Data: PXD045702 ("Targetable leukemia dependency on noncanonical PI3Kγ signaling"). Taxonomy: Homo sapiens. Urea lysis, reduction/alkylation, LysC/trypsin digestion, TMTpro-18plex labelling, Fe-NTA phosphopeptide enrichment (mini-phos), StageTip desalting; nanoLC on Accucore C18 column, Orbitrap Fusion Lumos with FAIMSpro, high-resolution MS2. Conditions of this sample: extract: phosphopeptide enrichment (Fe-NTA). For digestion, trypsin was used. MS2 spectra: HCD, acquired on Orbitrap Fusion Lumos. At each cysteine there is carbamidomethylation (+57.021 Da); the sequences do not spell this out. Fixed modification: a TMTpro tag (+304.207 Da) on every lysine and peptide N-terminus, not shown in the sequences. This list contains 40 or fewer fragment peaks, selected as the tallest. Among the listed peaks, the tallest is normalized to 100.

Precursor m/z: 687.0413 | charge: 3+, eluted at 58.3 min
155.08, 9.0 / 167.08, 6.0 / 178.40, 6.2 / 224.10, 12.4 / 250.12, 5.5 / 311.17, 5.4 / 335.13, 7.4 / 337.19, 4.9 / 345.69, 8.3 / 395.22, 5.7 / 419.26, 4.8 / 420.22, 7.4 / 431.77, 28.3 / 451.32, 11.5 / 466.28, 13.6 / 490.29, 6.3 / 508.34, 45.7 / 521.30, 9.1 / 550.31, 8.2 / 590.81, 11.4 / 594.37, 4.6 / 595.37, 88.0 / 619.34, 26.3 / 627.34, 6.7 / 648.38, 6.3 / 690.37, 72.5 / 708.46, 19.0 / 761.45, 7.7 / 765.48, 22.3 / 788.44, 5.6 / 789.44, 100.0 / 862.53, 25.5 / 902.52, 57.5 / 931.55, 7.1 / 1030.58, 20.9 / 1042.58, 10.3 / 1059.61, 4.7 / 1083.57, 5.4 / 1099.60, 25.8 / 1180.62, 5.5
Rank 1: NAEAVLQS(+79.97)PGLSGK
Conf.: 0.99
Mods: phosphorylation on S8; Formula: C74[13C]14H150N19[15N]4O30P; Precursor mass error: +0.6 ppm; Share of listed intensity explained: 81%; Bond coverage: 13 of 13; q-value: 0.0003; From protein: Protein flightless-1 homolog (FLII, Q13045); Precursor neutral mass: 2058.102 Da
Fragment ions: 789.44: b5 | 595.37: y3 | 690.37: b4 | 902.52: b6 | 508.34: y2 | 431.77: y6^2 | 619.34: b3 | 1099.60: b8-98 | 862.53: y6 | 765.48: y5 | 1030.58: b7 | 708.46: y4 | 466.28: y7-98^2 | 451.32: y1 | 155.08: internal-PG | 761.45: a5 | 931.55: y7-98 | 490.29: b2 | 419.26: b1 | 1059.61: y8-98